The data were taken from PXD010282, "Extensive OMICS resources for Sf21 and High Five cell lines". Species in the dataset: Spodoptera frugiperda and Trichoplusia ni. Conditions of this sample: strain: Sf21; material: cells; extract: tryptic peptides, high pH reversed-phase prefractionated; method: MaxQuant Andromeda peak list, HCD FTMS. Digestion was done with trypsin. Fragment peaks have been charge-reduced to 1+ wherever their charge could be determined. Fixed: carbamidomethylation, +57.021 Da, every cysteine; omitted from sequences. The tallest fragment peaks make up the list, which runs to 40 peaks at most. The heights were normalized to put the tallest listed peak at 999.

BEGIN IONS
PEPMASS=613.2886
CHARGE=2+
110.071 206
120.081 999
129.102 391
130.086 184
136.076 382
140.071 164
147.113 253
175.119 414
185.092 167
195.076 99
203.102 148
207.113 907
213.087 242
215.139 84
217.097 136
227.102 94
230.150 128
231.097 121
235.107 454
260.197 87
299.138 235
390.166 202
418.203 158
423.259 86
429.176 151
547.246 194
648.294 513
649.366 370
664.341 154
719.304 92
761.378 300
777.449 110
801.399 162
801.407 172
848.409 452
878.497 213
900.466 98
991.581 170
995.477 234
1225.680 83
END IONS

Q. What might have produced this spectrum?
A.
* ETFSLTEQDR - 0.99

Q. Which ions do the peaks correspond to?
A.
120.081	F immonium
648.294	y5
848.409	y7
175.119	y1
761.378	y6
213.087	b2-H2O
995.477	y8
547.246	y4
418.203	y3
203.102	a2
231.097	b2

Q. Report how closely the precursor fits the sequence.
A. Calculation gives m/z 613.2884, hence an error of +0.3 ppm.

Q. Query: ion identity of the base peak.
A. The peak at m/z 120.081 is assigned to F immonium, which represents the immonium ion of phenylalanine.

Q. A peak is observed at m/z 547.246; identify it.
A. The peak at m/z 547.246 is y4: the last 4 residues (EQDR), charge 1+.

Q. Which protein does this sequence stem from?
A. E3 ubiquitin-protein ligase RNF10 (LOC118266756, A0A9R0D0X4, Spodoptera frugiperda), residues 548 to 557; it is shared, with other genes numbering 1.